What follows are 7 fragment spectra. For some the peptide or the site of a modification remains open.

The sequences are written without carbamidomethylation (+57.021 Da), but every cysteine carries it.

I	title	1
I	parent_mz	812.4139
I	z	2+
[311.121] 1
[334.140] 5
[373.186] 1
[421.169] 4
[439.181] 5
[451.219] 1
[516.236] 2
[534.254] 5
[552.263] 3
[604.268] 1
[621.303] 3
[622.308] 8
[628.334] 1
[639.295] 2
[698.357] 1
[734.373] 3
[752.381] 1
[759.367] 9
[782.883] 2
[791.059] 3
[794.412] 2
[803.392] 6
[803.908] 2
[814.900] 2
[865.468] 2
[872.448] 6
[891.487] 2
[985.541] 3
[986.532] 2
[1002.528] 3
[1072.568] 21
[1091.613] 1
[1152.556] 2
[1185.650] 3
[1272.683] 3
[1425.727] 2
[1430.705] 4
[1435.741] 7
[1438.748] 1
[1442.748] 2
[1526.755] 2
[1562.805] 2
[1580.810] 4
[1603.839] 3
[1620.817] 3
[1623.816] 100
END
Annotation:
| m/z | ion |
|---|---|
| 311.12 | y2 |
| 334.14 | b3-18 |
| 421.17 | b4-18 |
| 439.18 | b4 |
| 451.22 | internal YSIS |
| 534.25 | b5-18 |
| 552.26 | b5 |
| 622.31 | y4 |
| 628.33 | y10-17^2+ |
| 639.30 | b6 |
| 734.37 | b7-18 |
| 752.38 | b7 |
| 759.37 | y5 |
| 803.91 | precursor-17^2+ |
| 865.47 | b8 |
| 872.45 | y6 |
| 985.54 | y7 |
| 1002.53 | b9 |
| 1072.57 | y8 |
| 1185.65 | y9 |
| 1272.68 | y10 |
| 1425.73 | b12-17 |
| 1435.74 | y11 |
| 1442.75 | b12 |
| 1623.82 | precursor |
Best hit: STYSISIIHPK[+86.0368]EY
Assignment confidence: 0.90
PTMs: hydroxyisobutyrylation on K11 | Share of listed intensity explained: 81% | Cleavages seen: 10 of 12 | Protein's organism: Mus musculus | Neutral mass: 1622.813 Da

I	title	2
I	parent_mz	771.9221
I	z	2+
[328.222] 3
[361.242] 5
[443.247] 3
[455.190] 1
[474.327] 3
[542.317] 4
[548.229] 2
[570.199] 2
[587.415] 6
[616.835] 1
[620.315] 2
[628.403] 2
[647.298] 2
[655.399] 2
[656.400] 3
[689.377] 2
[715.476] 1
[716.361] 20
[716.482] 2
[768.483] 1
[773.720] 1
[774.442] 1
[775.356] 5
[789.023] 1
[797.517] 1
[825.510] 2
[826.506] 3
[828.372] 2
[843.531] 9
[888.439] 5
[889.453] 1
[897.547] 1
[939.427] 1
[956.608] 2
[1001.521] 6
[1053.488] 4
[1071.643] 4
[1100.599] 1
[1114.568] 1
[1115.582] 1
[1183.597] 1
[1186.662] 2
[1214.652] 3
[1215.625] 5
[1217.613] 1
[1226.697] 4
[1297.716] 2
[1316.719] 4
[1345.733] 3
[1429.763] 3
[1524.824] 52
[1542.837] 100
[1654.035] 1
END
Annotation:
| m/z | ion |
|---|---|
| 328.22 | b2 |
| 443.25 | b3 |
| 542.32 | b4 |
| 548.23 | y4 |
| 647.30 | y5 |
| 655.40 | b5 |
| 768.48 | b6 |
| 775.36 | y6 |
| 888.44 | y7 |
| 1001.52 | y8 |
| 1100.60 | y9 |
| 1215.63 | y10 |
| 1542.84 | precursor |
Best hit: LK[+86.0368]DVLLQVEDER
Assignment confidence: 0.40
Neutral mass: 1541.830 Da

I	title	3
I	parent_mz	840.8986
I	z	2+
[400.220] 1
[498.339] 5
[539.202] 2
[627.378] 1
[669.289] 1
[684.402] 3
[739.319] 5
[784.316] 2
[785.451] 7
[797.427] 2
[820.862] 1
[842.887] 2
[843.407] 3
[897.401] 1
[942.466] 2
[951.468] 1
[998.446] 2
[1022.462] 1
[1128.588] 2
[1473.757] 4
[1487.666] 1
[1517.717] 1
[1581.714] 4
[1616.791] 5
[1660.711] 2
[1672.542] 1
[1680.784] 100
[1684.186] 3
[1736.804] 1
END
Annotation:
| m/z | ion |
|---|---|
| 539.20 | y4 |
| 739.32 | y6 |
| 843.41 | b6 |
| 942.47 | b7 |
| 951.47 | y8 |
| 1517.72 | y12-64 |
| 1581.71 | y12 |
| 1680.78 | precursor |
Best hit: VPEWW[+31.9898]LVTVGCM[+15.9949]R
Assignment confidence: 0.20
Runners-up: VPEW[+31.9898]WLVTVGCM[+15.9949]R (0.20)
Neutral mass: 1679.783 Da

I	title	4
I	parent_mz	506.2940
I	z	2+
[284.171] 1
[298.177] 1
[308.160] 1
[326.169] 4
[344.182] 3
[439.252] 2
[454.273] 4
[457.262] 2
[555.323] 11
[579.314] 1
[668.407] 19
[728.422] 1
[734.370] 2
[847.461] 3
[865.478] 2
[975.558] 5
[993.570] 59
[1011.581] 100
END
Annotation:
| m/z | ion |
|---|---|
| 284.17 | y2 |
| 326.17 | b2-18 |
| 344.18 | b2 |
| 439.25 | b3-18 |
| 454.27 | y4 |
| 457.26 | b3 |
| 555.32 | y5 |
| 668.41 | y6 |
| 728.42 | b6 |
| 847.46 | b7-18 |
| 865.48 | b7 |
| 1011.58 | precursor |
Best hit: EK[+86.0368]LTGLHK
Assignment confidence: 0.65
Neutral mass: 1010.573 Da

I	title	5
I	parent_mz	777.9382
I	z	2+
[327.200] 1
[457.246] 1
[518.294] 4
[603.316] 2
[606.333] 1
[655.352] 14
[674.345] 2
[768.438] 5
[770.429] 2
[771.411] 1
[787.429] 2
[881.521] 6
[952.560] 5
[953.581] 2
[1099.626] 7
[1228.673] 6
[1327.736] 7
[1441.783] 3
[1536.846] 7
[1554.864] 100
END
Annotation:
| m/z | ion |
|---|---|
| 327.20 | b3 |
| 518.29 | y3 |
| 603.32 | b5 |
| 655.35 | y4 |
| 674.35 | b6 |
| 768.44 | y5 |
| 787.43 | b7 |
| 881.52 | y6 |
| 952.56 | y7 |
| 1099.63 | y8 |
| 1228.67 | y9 |
| 1327.74 | y10 |
| 1441.78 | y11 |
| 1554.86 | precursor |
Best hit: LNVEFALIHK[+86.0368]ER
Assignment confidence: 0.90
PTMs: hydroxyisobutyrylation on K10 | Share of listed intensity explained: 92% | Cleavages seen: 9 of 11 | Protein's organism: Mus musculus | Neutral mass: 1553.862 Da

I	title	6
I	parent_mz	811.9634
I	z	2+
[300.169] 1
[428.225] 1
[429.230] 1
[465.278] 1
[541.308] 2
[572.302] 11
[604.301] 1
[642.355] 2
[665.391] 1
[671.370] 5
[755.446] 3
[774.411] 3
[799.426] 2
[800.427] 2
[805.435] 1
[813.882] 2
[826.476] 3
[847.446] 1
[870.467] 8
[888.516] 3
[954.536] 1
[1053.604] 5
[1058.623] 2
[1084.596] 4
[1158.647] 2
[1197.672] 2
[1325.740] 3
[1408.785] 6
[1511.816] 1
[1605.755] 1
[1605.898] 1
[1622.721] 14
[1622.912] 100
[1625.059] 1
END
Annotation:
| m/z | ion |
|---|---|
| 465.28 | b4 |
| 604.30 | y5 |
| 665.39 | b5 |
| 774.41 | y7 |
| 870.47 | y8-17 |
| 1158.65 | y10 |
| 1408.79 | y12 |
| 1622.91 | precursor |
Best hit: TLHIK[+72.0211]ALAVSDLNR
Assignment confidence: 0.40
Neutral mass: 1621.912 Da

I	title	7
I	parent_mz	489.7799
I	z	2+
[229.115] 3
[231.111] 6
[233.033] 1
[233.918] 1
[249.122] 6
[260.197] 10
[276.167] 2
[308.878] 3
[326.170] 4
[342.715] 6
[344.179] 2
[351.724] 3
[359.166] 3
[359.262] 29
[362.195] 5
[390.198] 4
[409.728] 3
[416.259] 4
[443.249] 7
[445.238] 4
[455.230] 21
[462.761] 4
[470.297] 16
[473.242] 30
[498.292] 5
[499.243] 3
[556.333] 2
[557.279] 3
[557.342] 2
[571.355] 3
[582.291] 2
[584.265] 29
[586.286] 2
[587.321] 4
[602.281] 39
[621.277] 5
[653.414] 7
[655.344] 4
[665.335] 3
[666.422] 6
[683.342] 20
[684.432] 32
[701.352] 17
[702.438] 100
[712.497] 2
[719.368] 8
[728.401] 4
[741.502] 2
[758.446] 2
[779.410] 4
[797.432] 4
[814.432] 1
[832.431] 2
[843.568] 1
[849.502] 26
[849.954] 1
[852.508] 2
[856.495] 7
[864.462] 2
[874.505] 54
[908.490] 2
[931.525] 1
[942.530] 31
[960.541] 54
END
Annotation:
| m/z | ion |
|---|---|
| 249.12 | a2 |
| 260.20 | y2 |
| 326.17 | internal K[+86.0368]E-18 |
| 342.72 | y5-18^2+ |
| 344.18 | internal K[+86.0368]E |
| 351.72 | y5^2+ |
| 359.26 | y3 |
| 416.26 | y6-18^2+ |
| 443.25 | internal K[+86.0368]EV |
| 470.30 | y4-18 |
| 473.24 | b3-18 |
| 556.33 | internal K[+86.0368]EVL |
| 602.28 | b4-18 |
| 684.43 | y5-18 |
| 701.35 | b5-18 |
| 702.44 | y5 |
| 719.37 | b5 |
| 814.43 | b6-18 |
| 832.43 | b6 |
| 849.50 | y6 |
Best hit: EFK[+86.0368]EVLK
Assignment confidence: 0.90
PTMs: hydroxyisobutyrylation on K3 | Share of listed intensity explained: 51% | Cleavages seen: 5 of 6 | Neutral mass: 977.545 Da

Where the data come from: The material is from Mus musculus. Protein cleavage by trypsin. Data acquired on timsTOF Pro. Where isotope peaks gave a fragment's charge, it was converted to its singly charged m/z.